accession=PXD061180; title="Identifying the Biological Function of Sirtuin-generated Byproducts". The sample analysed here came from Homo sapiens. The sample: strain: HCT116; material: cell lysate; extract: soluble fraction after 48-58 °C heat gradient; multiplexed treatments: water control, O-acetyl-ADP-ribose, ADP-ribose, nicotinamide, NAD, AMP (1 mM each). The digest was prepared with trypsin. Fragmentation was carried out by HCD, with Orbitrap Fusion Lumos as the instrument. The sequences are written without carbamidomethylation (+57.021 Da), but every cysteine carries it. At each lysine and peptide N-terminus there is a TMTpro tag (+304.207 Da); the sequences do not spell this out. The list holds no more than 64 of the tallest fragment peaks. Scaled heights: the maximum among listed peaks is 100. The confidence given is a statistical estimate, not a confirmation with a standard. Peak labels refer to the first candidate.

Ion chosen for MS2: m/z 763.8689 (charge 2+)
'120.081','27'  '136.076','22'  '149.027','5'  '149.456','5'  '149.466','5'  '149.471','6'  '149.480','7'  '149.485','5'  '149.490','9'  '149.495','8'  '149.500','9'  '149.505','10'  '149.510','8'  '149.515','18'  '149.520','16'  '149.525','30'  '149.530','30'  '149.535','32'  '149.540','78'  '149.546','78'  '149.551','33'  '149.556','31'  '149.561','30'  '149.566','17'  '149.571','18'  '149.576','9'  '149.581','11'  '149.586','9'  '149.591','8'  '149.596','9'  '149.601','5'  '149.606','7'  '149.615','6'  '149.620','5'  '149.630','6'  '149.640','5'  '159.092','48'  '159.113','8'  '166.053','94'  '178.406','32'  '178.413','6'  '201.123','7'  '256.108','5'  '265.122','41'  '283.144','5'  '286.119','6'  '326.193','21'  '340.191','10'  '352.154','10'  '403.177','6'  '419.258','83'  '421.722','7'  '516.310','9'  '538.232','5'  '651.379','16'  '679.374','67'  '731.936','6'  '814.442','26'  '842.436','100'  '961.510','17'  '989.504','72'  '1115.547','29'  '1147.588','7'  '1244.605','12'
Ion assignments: 842.436 = b(4) | 166.053 = y(1) | 419.258 = b(1) | 989.504 = b(5) | 679.374 = b(3) | 159.092 = immonium W | 265.122 = y(2) | 120.081 = immonium F | 814.442 = a(4) | 136.076 = immonium Y | 961.510 = a(5) | 651.379 = a(3) | 1244.605 = b(7)-H2O | 352.154 = y(3) | 516.310 = b(2) | 201.123 = y(2)-CH4SO | 538.232 = y(4)
Proposed peptide: NPYYFWSVM[Oxidation], near certain, 99%
Modified residues: oxidation on M9; Bond coverage: 8 of 8; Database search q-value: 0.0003; Protein: N-alpha-acetyltransferase 25, NatB auxiliary subunit (NAA25, Q14CX7); Organism: Homo sapiens; Neutral mass: 1525.723 Da; Peptide ends: one end was not made by the enzyme